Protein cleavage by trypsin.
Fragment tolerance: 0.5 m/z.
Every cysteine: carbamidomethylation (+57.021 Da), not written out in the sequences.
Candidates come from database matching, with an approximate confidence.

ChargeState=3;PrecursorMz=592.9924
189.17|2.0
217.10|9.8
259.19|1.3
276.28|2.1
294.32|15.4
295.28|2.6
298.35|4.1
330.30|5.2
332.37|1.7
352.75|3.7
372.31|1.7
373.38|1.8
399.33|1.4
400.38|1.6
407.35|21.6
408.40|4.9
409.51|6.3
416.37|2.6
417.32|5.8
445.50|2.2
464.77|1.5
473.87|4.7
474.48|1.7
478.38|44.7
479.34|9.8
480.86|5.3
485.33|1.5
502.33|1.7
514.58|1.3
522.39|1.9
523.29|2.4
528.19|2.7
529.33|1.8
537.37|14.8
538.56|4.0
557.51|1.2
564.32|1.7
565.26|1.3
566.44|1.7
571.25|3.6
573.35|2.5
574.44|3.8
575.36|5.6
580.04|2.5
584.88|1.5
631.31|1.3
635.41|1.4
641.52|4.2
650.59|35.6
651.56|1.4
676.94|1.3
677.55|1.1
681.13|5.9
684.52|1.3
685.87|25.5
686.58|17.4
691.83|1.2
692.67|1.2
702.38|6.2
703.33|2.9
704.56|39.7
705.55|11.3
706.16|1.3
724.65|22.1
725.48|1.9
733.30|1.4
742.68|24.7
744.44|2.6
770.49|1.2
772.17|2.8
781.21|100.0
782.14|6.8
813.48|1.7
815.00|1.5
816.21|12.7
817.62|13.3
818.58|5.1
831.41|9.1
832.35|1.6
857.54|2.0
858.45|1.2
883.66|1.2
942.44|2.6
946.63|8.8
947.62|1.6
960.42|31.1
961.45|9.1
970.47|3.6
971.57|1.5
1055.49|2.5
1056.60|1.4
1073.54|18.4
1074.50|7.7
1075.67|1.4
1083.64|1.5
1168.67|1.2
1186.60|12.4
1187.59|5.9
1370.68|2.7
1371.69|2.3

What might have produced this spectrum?
SELSGDLEELILALFK (99%)

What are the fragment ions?
b2 (217.10), y2-H2O (276.28), y2 (294.32), b3 (330.30), y6(2+) (352.75), y3 (407.35), y3+i (408.40), y7(2+) (409.51), b8(2+) (416.37), b4 (417.32), y8(2+) (473.87), y4 (478.38), y4+i (479.34), b9(2+) (480.86), b10(2+) (537.37), b6-H2O (571.25), y5-H2O (573.35), y5-NH3 (574.44), b12-H2O(2+) (641.52), b12(2+) (650.59), y12(2+) (681.13), b13(2+) (685.87), b7 (702.38), b7+i (703.33), y6 (704.56), y6+i (705.55), y13(2+) (724.65), b14(2+) (742.68), y14(2+) (781.21), b15(2+) (816.21), y7 (817.62), y7+i (818.58), b8 (831.41), b8+i (832.35), b9-H2O (942.44), y8 (946.63), y8+i (947.62), b9 (960.42), b9+i (961.45), b10-H2O (1055.49), b10-H2O+i (1056.60), b10 (1073.54), b10+i (1074.50), b11 (1186.60), b11+i (1187.59), b13 (1370.68), b13+i (1371.69)